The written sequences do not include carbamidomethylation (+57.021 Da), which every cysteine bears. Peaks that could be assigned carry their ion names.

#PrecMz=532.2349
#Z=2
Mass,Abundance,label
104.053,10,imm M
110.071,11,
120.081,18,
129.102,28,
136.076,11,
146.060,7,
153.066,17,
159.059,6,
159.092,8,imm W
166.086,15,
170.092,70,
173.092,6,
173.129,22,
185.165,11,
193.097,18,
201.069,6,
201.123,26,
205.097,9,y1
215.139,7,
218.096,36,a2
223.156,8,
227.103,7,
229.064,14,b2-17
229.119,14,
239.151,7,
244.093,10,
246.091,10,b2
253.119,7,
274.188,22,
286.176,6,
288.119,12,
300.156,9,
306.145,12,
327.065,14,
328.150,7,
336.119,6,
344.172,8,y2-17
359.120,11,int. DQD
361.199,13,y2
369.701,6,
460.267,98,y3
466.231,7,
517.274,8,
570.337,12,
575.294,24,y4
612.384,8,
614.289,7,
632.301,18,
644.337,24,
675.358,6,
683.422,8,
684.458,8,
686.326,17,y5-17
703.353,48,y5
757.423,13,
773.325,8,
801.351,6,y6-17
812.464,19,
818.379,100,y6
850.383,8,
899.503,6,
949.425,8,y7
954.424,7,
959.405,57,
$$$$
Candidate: NMDQDVRW [confident, 99%]
Mods: none
Molecular formula: C44H66N14O15S
Theoretical neutral mass: 1062.4553 Da
Matched intensity: 39%
Bond coverage: 7 of 7
Source protein: Peptidase S28 (pcp-2, G5EFJ8)
Protein positions: 158-165
Order taken from the database: none

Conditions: Source organism: Caenorhabditis elegans. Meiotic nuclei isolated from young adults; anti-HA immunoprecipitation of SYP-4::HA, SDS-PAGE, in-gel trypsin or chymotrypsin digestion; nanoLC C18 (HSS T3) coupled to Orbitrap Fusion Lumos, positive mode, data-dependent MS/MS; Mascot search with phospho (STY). Sample conditions: strain: syp-4::ha(ie29); gfp::cosa-1(meIs8); genotype: HA-tagged SYP-4, GFP-tagged COSA-1; material: meiotic nuclei from germline; time: young adult (48 hours after L1); medium: peptone-enriched nematode growth medium with E. coli OP50; treatment: bait: anti-HA antibody (SYP-4::HA); extract: anti-HA immunoprecipitation, in-gel digestion. Protease used: chymotrypsin.